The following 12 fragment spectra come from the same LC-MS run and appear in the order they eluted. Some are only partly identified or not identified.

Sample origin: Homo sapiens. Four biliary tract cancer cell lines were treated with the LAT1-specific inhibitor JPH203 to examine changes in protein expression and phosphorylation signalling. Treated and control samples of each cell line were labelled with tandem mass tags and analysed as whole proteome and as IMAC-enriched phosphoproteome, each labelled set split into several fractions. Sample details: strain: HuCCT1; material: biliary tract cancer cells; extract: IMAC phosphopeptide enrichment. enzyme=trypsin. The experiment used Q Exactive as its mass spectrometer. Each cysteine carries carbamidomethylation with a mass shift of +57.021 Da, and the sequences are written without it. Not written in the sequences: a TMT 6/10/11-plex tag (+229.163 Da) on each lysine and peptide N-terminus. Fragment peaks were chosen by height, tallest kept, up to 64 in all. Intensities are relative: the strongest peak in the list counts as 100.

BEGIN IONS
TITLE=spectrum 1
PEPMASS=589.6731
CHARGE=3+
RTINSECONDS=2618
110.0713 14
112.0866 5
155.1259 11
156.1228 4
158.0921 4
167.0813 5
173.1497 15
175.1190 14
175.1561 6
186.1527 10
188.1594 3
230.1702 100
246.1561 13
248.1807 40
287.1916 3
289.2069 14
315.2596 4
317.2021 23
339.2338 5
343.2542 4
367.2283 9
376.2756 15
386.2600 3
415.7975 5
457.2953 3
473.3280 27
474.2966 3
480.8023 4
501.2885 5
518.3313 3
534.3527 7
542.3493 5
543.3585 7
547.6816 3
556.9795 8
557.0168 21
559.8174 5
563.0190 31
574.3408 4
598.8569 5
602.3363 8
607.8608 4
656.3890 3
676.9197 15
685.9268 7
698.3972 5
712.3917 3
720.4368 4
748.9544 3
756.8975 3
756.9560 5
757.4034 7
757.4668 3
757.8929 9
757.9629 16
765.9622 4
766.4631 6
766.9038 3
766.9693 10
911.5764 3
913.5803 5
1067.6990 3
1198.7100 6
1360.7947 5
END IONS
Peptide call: SPSTPAKS(+79.97)PK - firm
Calculated monoisotopic mass: 1765.9948 Da; Precursor error: +1.5 ppm; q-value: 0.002; Source protein: Myb-binding protein 1A (MYBBP1A, Q9BQG0); Taxon: Homo sapiens; Stretches of unproven order: P2-S3, P5-S8
Identified fragments:
y1 +K 376.2756
y2 +P 473.3280
b1 +S 317.2021
b3 +PS 501.2885
b4 +T 602.3363
y3-98 542.3493
y6-98 1067.6990
y6-98^2 534.3527
y6-18^2 574.3408
y9-98^2 676.9197
b8-98^2 598.8569
a1 289.2069
a2 386.2600
parent-98^3 557.0168
whole tag 230.1702

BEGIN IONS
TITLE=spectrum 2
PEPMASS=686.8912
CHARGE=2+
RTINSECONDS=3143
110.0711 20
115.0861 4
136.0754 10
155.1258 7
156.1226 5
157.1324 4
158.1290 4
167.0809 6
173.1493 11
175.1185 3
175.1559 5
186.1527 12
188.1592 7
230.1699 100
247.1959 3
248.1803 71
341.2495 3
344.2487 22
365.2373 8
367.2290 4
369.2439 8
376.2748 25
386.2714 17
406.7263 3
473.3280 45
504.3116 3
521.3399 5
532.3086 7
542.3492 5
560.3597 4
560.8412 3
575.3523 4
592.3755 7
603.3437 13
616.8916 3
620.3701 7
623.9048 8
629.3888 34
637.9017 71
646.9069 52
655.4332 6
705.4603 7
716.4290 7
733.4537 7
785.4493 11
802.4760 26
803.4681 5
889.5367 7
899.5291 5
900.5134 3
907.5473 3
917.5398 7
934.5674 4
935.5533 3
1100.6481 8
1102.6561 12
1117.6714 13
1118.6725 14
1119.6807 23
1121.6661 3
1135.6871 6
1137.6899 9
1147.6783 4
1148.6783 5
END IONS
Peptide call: RYALS(+79.97)PK - firm
Calculated monoisotopic mass: 1371.7681 Da; Precursor error: -0.2 ppm; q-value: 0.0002; Source protein: Protein FAM98B (FAM98B, Q52LJ0); Taxon: Homo sapiens; Stretches of unproven order: Y2-A3
Identified fragments:
y1 +K 376.2748
y2 +P 473.3280
b1 +R 386.2714
b3 +YA 620.3701
b4 +L 733.4537
b4^2 367.2290
y3-98 542.3492
y4-98 655.4332
y6-98 889.5367
b2-17 532.3086
b3-17 603.3437
b4-17 716.4290
b5-98 802.4760
b6-98 899.5291
a2 521.3399
a3 592.3755
a4 705.4603
parent-98^2 637.9017
imm. Y 136.0754
whole tag 230.1699

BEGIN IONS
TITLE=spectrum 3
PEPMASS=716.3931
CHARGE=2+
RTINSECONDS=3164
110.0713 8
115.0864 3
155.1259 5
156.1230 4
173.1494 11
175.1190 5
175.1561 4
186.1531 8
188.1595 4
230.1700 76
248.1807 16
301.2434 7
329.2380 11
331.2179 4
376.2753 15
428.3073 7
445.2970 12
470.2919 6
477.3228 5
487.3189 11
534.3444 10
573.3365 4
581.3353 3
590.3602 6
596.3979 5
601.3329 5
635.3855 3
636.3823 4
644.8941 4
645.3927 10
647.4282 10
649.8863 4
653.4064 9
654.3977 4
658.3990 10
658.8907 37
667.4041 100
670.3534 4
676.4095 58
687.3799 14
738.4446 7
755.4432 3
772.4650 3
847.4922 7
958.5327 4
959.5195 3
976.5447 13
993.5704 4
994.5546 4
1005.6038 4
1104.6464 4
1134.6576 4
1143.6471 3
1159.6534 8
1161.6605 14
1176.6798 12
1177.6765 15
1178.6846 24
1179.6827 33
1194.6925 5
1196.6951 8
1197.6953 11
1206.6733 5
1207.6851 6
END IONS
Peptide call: TRMS(+79.97)LGTK - firm
Calculated monoisotopic mass: 1430.7722 Da; Precursor error: -0.4 ppm; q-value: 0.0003; Source protein: 182 kDa tankyrase-1-binding protein (TNKS1BP1, Q9C0C2); Taxon: Homo sapiens; Stretches of unproven order: M3-S4
Identified fragments:
y1 +K 376.2753
y2 +T 477.3228
y3 +G 534.3444
y4 +L 647.4282
b1 +T 331.2179
b2 +R 487.3189
y6-98 847.4922
b2-17 470.2919
b3-17 601.3329
b4-98 687.3799
b7-98 958.5327
a3 590.3602
parent-98^2 667.4041
whole tag 230.1700

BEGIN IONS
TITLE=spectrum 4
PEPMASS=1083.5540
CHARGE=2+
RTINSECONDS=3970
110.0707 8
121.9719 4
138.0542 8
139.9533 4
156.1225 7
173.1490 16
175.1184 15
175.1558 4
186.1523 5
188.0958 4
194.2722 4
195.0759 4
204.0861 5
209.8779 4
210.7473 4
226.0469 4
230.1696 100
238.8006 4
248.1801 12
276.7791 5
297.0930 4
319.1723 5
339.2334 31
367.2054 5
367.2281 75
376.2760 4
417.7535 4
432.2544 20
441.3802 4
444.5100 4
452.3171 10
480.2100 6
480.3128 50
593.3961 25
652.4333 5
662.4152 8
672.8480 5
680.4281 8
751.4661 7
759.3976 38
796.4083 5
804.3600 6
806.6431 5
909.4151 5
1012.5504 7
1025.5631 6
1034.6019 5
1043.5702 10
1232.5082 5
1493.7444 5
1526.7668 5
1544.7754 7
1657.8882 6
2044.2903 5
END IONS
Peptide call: HIISATSLSTS(+79.97)PTELGSR - tentative or HIISAT(+79.97)SLSTSPTELGSR - speculative or HIISATS(+79.97)LSTSPTELGSR - speculative or HIISATSLS(+79.97)TSPTELGSR - speculative
The site of the modification is ambiguous.
Source protein: Protein PRRC2B (PRRC2B, Q5JSZ5); Taxon: Homo sapiens
Identified fragments (first sequence):
y1 +R 175.1184
y3 +GS 319.1723
y4 +L 432.2544
y7 +PTE 759.3976
b1 +H 367.2281
b2 +I 480.3128
b3 +I 593.3961
b4 +S 680.4281
b5 +A 751.4661
b4-18 662.4152
a1 339.2334
a2 452.3171
a4 652.4333
imm. H 110.0707
whole tag 230.1696

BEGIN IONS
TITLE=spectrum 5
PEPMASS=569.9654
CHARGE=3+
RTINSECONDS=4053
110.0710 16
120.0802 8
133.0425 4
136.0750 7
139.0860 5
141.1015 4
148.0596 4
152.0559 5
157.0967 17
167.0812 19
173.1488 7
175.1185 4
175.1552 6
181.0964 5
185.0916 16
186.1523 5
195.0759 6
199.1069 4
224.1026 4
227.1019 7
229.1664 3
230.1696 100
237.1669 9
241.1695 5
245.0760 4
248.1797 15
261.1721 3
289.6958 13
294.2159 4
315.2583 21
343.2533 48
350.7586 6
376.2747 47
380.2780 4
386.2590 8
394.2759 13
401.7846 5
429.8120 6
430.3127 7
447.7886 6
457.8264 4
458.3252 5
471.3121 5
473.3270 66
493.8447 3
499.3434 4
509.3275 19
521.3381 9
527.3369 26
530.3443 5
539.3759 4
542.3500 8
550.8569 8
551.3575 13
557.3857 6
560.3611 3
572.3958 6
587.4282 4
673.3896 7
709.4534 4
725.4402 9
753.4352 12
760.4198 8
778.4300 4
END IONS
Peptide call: LPSPEPSMS(+79.97)PK - fair or LPSPEPS(+79.97)MSPK - speculative
The site of the modification is ambiguous.
Source protein: Centriolar coiled-coil protein of 110 kDa (CCP110, O43303); Taxon: Homo sapiens
Identified fragments (first sequence):
y1 +K 376.2747
y2 +P 473.3270
y2^2 237.1669
b1 +L 343.2533
b3 +PS 527.3369
b5 +PE 753.4352
y3-98 542.3500
y4-98 673.3896
y5-98 760.4198
b3-18 509.3275
a1 315.2583
a3 499.3434
a5 725.4402
whole tag 230.1696

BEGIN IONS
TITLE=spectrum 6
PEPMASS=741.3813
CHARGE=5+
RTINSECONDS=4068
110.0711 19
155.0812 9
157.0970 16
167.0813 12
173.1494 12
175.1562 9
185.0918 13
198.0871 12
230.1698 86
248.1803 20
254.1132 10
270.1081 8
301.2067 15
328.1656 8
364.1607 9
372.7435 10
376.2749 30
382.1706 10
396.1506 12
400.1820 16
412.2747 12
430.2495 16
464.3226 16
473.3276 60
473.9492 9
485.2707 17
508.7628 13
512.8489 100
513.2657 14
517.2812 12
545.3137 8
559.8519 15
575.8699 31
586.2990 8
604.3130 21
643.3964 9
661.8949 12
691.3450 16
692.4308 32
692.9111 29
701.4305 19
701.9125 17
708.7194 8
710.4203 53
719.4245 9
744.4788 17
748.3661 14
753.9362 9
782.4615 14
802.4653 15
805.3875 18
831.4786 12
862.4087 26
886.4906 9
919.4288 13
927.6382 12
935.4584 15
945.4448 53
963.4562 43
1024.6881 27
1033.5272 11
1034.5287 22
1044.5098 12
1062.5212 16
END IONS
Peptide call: AESSSGGGTVPSSAGILEQGPSPGDGS(+79.97)PPKPK - firm
Calculated monoisotopic mass: 3701.8758 Da; Precursor error: -1.5 ppm; Source protein: Rho GTPase-activating protein 17 (ARHGAP17, Q68EM7); Taxon: Homo sapiens; Stretches of unproven order: P11-S27, P29-K30
Identified fragments:
y1 +K 376.2749
y2 +P 473.3276
y4 +PK 927.6382
y4^2 464.3226
y5 +P 1024.6881
y5^2 512.8489
b1 +A 301.2067
b2 +E 430.2495
b3 +S 517.2812
b4 +S 604.3130
b5 +S 691.3450
b6 +G 748.3661
b7 +G 805.3875
b8 +G 862.4087
b9 +T 963.4562
b10 +V 1062.5212
y7-98^2 575.8699
y9-98^2 661.8949
y10-98^2 710.4203
y11-98^2 753.9362
y12-98^2 802.4653
b4-18 586.2990
b9-18 945.4448
b10-18 1044.5098
a9 935.4584
a10 1034.5287
internal GP 155.0812
internal PS-28 157.0970
internal PS-18 167.0813
internal PS 185.0918
internal PGD 270.1081
internal PSSAG 400.1820
internal PSSAGI 513.2657
whole tag 230.1698

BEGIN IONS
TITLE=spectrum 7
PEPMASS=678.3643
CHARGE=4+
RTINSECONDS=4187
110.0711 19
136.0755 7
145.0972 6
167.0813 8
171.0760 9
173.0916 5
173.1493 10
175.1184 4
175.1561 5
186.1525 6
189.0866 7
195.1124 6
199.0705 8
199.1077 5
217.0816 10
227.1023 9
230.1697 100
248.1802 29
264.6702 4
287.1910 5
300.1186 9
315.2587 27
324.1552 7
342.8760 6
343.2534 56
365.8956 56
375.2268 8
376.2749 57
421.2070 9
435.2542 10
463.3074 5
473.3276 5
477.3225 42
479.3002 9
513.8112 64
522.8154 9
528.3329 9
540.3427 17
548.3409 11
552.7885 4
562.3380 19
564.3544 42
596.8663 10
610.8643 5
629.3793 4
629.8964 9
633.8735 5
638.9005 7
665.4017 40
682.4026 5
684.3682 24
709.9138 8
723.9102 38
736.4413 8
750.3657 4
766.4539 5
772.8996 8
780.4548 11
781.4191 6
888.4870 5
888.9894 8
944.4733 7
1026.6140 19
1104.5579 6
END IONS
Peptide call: IPCKS(+79.97)PPPELTDTATSTK - firm
Calculated monoisotopic mass: 2709.4269 Da; Precursor error: +0.5 ppm; Source protein: Proliferation marker protein Ki-67 (MKI67, P46013); Taxon: Homo sapiens; Stretches of unproven order: P2-K4, S5-E9, L10-T13
Identified fragments:
y1 +K 376.2749
y2 +T 477.3225
y3 +S 564.3544
y4 +T 665.4017
y5 +A 736.4413
b1 +I 343.2534
b4^2 +PCK 479.3002
b9^2 772.8996
b5-98 1026.6140
b5-98^2 513.8112
b6-98^2 562.3380
b7-98^2 610.8643
b9-98^2 723.9102
b10-98^2 780.4548
b12-98^2 888.4870
a1 315.2587
internal TA-28 145.0972
internal TS-18 171.0760
internal TA 173.0916
internal TS 189.0866
internal PP 195.1124
internal TD-18 199.0705
internal PE-28 199.1077
internal TD 217.0816
internal PE 227.1023
internal PPE 324.1552
internal PPPE 421.2070
whole tag 230.1697
b12-98^2 iso1 888.9894

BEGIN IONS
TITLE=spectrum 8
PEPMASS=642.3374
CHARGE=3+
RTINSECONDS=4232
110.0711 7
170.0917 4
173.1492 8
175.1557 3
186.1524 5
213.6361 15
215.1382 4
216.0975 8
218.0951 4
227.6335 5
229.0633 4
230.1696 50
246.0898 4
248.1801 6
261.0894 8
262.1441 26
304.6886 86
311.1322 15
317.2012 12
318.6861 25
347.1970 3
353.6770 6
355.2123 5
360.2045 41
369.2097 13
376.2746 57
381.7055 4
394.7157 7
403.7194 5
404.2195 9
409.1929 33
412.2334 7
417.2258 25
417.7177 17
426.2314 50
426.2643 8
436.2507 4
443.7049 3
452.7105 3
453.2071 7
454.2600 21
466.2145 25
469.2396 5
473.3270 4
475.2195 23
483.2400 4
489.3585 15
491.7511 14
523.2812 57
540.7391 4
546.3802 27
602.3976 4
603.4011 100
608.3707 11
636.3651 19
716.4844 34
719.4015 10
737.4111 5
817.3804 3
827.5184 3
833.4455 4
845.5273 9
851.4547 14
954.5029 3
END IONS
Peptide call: SHS(+79.97)ITNMEIGGLK - firm
Calculated monoisotopic mass: 1923.9895 Da; Precursor error: +0.5 ppm; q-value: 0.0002; Source protein: Erbin (ERBIN, Q96RT1); Taxon: Homo sapiens; Stretches of unproven order: I4-N6
Identified fragments:
y1 +K 376.2746
y2 +L 489.3585
y3 +G 546.3802
y4 +G 603.4011
y5 +I 716.4844
y6 +E 845.5273
b1 +S 317.2012
b2 +H 454.2600
b2^2 227.6335
b3^2 +S(+79.97) 311.1322
b6^2 +ITN 475.2195
b7^2 +M 540.7391
y6-18 827.5184
b2-18 436.2507
b3-98 523.2812
b3-98^2 262.1441
b4-98 636.3651
b4-98^2 318.6861
b5-98 737.4111
b5-18 817.3804
b5-98^2 369.2097
b5-18^2 409.1929
b6-98 851.4547
b6-98^2 426.2314
b6-18^2 466.2145
b7-98^2 491.7511
a2 426.2643
internal IT 215.1382
internal TN 216.0975
internal NM-28 218.0951
internal NM 246.0898
internal ME 261.0894
imm. H 110.0711
whole tag 230.1696

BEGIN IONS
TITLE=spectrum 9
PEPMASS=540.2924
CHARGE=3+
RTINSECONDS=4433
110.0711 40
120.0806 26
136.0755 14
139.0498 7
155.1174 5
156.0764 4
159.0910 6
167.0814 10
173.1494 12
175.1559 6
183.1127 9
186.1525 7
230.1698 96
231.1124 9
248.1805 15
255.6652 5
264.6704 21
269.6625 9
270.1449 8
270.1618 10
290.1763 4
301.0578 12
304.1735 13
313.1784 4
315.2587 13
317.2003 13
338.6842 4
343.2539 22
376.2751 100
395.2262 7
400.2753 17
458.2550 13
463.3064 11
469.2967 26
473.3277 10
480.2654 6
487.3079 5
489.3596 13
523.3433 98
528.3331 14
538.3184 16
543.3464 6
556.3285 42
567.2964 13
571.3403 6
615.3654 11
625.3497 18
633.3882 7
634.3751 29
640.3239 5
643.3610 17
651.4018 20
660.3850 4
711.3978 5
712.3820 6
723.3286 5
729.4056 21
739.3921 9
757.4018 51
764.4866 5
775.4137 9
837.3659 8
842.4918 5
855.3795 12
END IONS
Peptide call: LGSS(+79.97)SNLQFK - fair or LGS(+79.97)SSNLQFK - speculative or LGSSS(+79.97)NLQFK - speculative
The site of the modification is ambiguous.
Source protein: Disks large homolog 5 (DLG5, Q8TDM6); Taxon: Homo sapiens
Identified fragments (first sequence):
y1 +K 376.2751
y2 +F 523.3433
y3 +Q 651.4018
y4 +L 764.4866
b1 +L 343.2539
b2 +G 400.2753
b3 +S 487.3079
b6 +S(+79.97)SN 855.3795
y3-18 633.3882
y3-17 634.3751
b3-18 469.2967
b4-98 556.3285
b5-98 643.3610
b5-18 723.3286
b6-98 757.4018
b6-18 837.3659
a1 315.2587
imm. F 120.0806
whole tag 230.1698

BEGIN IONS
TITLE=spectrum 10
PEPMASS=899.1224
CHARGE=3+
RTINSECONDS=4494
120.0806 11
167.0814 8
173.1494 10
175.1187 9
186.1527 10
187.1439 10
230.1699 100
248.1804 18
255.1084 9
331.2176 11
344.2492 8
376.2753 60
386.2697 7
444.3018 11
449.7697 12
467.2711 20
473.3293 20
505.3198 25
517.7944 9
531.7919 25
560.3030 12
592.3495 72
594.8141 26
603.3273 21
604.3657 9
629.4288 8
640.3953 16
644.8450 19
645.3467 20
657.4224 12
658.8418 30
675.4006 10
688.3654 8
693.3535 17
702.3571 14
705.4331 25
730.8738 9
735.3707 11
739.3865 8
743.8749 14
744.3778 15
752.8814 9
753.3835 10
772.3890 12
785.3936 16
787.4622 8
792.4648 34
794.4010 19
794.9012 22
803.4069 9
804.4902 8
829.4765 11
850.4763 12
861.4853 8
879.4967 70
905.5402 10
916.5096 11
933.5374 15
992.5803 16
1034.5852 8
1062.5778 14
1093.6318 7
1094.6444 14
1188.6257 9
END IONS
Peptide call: RSLAFEEGS(+79.97)QSTTISSLSEK - firm
Calculated monoisotopic mass: 2694.3519 Da; Precursor error: -2.4 ppm; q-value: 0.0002; Source protein: Serine-protein kinase ATM (ATM, Q13315); Taxon: Homo sapiens; Stretches of unproven order: S2-A4, S9-T12
Identified fragments:
y1 +K 376.2753
y2 +E 505.3198
y3 +S 592.3495
y4 +L 705.4331
y5 +S 792.4648
y6 +S 879.4967
y7 +I 992.5803
y8 +T 1093.6318
b1 +R 386.2697
b4 +SLA 657.4224
b5 +F 804.4902
b6 +E 933.5374
b6^2 467.2711
b7 +E 1062.5778
b7^2 531.7919
b8^2 +G 560.3030
y6-18 861.4853
b4-17 640.3953
b5-17 787.4622
b6-17 916.5096
b9-98 1188.6257
b9-98^2 594.8141
b10-98^2 658.8418
b11-98^2 702.3571
b12-98^2 752.8814
b13-98^2 803.4069
a4 629.4288
a6 905.5402
a7 1034.5852
imm. F 120.0806
whole tag 230.1699
b12-98^2 iso1 753.3835

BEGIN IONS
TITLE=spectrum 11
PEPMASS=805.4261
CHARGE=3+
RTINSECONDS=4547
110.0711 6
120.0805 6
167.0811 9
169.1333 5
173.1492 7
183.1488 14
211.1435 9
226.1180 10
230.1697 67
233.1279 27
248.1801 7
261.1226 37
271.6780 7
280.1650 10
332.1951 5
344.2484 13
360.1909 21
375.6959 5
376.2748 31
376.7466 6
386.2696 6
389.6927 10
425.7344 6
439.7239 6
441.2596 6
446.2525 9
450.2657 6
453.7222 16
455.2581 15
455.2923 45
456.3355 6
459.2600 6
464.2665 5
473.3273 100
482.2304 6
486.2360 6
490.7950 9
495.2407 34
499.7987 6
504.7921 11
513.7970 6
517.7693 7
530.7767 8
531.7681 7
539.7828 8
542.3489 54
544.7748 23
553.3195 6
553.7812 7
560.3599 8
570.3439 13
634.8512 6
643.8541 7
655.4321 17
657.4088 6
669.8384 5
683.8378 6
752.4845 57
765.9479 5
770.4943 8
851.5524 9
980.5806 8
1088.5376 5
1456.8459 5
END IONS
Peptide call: RS(+79.97)PQQTVPYVVPLS(+79.97)PK - firm
Calculated monoisotopic mass: 2413.2577 Da; Precursor error: -0.5 ppm; Source protein: Sex comb on midleg-like protein 2 (SCML2, Q9UQR0); Taxon: Homo sapiens; Stretches of unproven order: S2-Q4, T6-V7, P8-Y9, P12-S14
Identified fragments:
y1 +K 376.2748
y2 +P 473.3273
y5^2 +PLS(+79.97) 425.7344
b1 +R 386.2696
b4^2 +S(+79.97)PQ 389.6927
b5^2 +Q 453.7222
b7^2 +TV 553.7812
b9^2 +PY 683.8378
y3-98 542.3489
y3-98^2 271.6780
y4-98 655.4321
y5-98 752.4845
y5-98^2 376.7466
y6-98 851.5524
b2-98 455.2923
b6-98^2 455.2581
b6-18^2 495.2407
b7-18 1088.5376
b7-98^2 504.7921
b7-18^2 544.7748
b8-98^2 553.3195
b9-98^2 634.8512
internal PL-28 183.1488
internal PL 211.1435
internal PQ 226.1180
internal PY-28 233.1279
internal PY 261.1226
internal VPY 360.1909
internal VPYV 459.2600
whole tag 230.1697

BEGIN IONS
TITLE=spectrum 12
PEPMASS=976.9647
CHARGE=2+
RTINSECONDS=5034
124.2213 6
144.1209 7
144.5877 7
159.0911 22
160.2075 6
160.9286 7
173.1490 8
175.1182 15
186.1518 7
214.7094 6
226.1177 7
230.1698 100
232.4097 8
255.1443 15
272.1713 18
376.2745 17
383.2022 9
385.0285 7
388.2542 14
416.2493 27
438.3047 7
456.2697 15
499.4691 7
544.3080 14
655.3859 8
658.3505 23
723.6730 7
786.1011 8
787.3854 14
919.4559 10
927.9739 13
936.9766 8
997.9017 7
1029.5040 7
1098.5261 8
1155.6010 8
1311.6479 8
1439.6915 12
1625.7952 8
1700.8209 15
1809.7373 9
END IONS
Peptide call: WQNVS(+79.97)LESWNQPR - firm
Calculated monoisotopic mass: 1951.9145 Da; Precursor error: +0.2 ppm; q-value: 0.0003; Source protein: Junctional cadherin 5-associated protein (JCAD, Q9P266); Taxon: Homo sapiens; Stretches of unproven order: V4-S5, L6-E7, S8-Q11
Identified fragments:
y1 +R 175.1182
y2 +P 272.1713
y6 787.3854
y8 +LE 1029.5040
b1 +W 416.2493
b2 +Q 544.3080
b3 +N 658.3505
y2-17 255.1443
y3-17 383.2022
y9-98 1098.5261
y11-98 1311.6479
y12-98 1439.6915
b8-98 1155.6010
a1 388.2542
parent-98^2 927.9739
internal QP 226.1177
imm. W 159.0911
whole tag 230.1698